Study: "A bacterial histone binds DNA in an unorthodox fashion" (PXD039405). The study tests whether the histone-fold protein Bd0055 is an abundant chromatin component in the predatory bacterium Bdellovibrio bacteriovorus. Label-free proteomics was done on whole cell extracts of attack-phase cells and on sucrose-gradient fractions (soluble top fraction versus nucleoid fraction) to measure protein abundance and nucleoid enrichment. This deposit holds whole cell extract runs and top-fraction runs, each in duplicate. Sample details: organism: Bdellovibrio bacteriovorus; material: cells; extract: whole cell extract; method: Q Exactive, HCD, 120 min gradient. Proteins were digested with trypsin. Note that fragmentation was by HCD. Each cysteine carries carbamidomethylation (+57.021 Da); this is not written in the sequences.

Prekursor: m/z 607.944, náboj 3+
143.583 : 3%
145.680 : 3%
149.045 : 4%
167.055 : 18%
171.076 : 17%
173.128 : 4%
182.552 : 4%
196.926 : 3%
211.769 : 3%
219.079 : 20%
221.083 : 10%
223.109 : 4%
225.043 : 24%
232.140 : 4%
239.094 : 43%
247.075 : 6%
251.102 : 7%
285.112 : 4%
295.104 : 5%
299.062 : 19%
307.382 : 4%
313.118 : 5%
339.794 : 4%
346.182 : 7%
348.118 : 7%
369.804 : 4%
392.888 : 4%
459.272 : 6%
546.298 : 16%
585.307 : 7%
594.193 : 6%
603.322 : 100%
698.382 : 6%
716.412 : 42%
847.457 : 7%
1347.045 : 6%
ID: DMDSYLSYMLGSLNGR
Estimated probability: 99%
Modified residues: none; Elemental formula: C77H120N20O27S2; Explained intensity: 55%; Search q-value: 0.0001; Protein match: Phosphoenolpyruvate synthase (ppsA, Q6MIK2); Protein positions: 368-383; Organism: Bdellovibrio bacteriovorus; Residues whose order the peaks leave open: D1-M2, D3-Y8, G15-R16
Labelled peaks:
219.079 a2
223.109 internal-SY-CO
232.140 y2
247.075 b2
251.102 internal-SY
346.182 y3
459.272 y4
546.298 y5
585.307 y6-H2O
594.193 b5-H2O
603.322 y6
698.382 y7-H2O
716.412 y7
847.457 y8